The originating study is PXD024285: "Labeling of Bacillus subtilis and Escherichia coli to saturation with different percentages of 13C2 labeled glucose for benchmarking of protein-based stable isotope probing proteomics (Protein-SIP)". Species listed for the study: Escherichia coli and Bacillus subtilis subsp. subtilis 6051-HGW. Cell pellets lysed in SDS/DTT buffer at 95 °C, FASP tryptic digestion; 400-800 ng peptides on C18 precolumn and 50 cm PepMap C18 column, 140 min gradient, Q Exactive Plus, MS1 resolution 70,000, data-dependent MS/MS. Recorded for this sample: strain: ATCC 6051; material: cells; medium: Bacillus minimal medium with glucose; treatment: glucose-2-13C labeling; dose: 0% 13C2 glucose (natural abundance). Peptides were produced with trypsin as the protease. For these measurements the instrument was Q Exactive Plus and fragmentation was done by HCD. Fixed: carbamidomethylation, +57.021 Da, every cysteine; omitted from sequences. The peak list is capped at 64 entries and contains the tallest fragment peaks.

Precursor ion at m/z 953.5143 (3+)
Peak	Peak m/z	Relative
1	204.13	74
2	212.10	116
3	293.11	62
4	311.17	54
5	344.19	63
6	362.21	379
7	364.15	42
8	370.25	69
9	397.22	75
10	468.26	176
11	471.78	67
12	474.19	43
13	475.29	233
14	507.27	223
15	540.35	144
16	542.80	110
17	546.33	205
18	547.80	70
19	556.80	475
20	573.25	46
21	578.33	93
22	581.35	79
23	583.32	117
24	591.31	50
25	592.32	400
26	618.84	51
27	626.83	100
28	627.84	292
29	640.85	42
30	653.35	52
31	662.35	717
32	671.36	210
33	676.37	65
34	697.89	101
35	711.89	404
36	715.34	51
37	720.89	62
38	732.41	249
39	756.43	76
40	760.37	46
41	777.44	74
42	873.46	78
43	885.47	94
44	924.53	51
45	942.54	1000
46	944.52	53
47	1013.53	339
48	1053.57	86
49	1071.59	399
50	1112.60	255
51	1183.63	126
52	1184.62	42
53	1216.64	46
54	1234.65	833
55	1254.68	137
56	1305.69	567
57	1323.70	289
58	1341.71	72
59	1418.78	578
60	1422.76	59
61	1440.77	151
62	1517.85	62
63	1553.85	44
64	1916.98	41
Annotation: y2 +GK 204.13, y4 +GT 362.21, y5 +I 475.29, y6 +A 546.33, y7 +W 732.41, y9 +PI 942.54, y9 2+ 471.78, y10 +E 1071.59, y11 +Y 1234.65, y12 +A 1305.69, y12 2+ 653.35, y13 +I 1418.78, y14 +V 1517.85, y23 2+ 1216.64, b4 370.25, b6 +GL 540.35, b8 +SE 756.43, b9 +E 885.47, b10 +Q 1013.53, b10 2+ 507.27, b11 +V 1112.60, b11 2+ 556.80, b12 +A 1183.63, b12 2+ 592.32, b13 +A 1254.68, b13 2+ 627.84, b14 +S 1341.71, b14 2+ 671.36, b15 +V 1440.77, b15 2+ 720.89, b16 +I 1553.85, b16 2+ 777.44, y4-H2O 344.19, y9-H2O 924.53, y10-H2O 1053.57, b11-H2O 2+ 547.80, b12-H2O 2+ 583.32, b13-H2O 2+ 618.84, b14-H2O 1323.70, b14-H2O 2+ 662.35, b15-H2O 1422.76, b15-H2O 2+ 711.89, internal YE 293.11, internal AYE 364.15, internal PIW 397.22, internal PIWA 468.26, internal SEEQ 474.19, internal PIWAI 581.35
Top hit: KGLAGLSEEQVAASVIAYEPIWAIGTGK [high, 99%]
Molecular formula: C130H208N32O40 | Mass error: -0.5 ppm | Cleavages seen: 20 of 27 | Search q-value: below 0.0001 | Protein's organism: Bacillus subtilis | Order not shown by the fragments: K1-A4, S7-E8, P20-I21, G25-T26, G27-K28